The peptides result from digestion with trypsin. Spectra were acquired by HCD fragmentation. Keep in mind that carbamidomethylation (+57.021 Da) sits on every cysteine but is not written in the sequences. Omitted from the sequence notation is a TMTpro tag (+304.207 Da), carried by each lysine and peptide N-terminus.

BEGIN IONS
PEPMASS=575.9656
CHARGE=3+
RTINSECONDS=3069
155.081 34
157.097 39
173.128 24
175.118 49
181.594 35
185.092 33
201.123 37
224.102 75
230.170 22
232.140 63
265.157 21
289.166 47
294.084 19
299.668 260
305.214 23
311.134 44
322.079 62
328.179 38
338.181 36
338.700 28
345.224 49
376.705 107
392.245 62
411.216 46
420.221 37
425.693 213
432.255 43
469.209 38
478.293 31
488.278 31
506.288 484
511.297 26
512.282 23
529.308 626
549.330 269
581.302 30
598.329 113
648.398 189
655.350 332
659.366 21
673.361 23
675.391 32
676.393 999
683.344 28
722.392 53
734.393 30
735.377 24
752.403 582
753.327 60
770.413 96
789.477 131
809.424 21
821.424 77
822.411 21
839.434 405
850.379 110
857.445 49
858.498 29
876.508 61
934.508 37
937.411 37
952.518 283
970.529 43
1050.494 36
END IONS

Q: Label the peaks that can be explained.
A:
PG internal: 155.081
SP-CO internal: 157.097
IS-CO internal: 173.128
y1+: 175.118
SP internal: 185.092
IS internal: 201.123
y2+: 232.140
y5++: 265.157
y6-H3PO4++: 299.668
cleaved tag: 305.214
PGS[Phospho] internal: 322.079
y7-H3PO4++: 328.179
y3+: 345.224
y8-H3PO4++: 376.705
b1+: 392.245
y9-H3PO4++: 420.221
y8++: 425.693
y4+: 432.255
y9++: 469.209
a2+: 478.293
b2-H2O+: 488.278
b2+: 506.288
y5-H2O+: 511.297
y5-NH3+: 512.282
y5+: 529.308
a3+: 549.330
y6-H3PO4+: 598.329
a4+: 648.398
y7-H3PO4+: 655.350
b4-NH3+: 659.366
b4+: 676.393
y8-H3PO4+: 752.403
y7+: 753.327
b5+: 789.477
y9-H3PO4+: 839.434
y8+: 850.379
b6-H2O+: 858.498
b6+: 876.508
y9+: 937.411
y10-H3PO4+: 952.518
y10+: 1050.494

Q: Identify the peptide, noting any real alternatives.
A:
1. SNAVISPGS[Phospho]PSLGR	confident

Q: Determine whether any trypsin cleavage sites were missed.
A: Missed sites: 0.

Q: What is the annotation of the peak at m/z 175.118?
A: Identity of m/z 175.118: y1+ - the last residue (R), charge 1+.

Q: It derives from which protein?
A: Tensin-1 (Tns1, E9Q0S6), residues 1443 to 1456.

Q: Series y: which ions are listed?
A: y1, y2, y3, y4, y5, y7, y8, y9 and y10.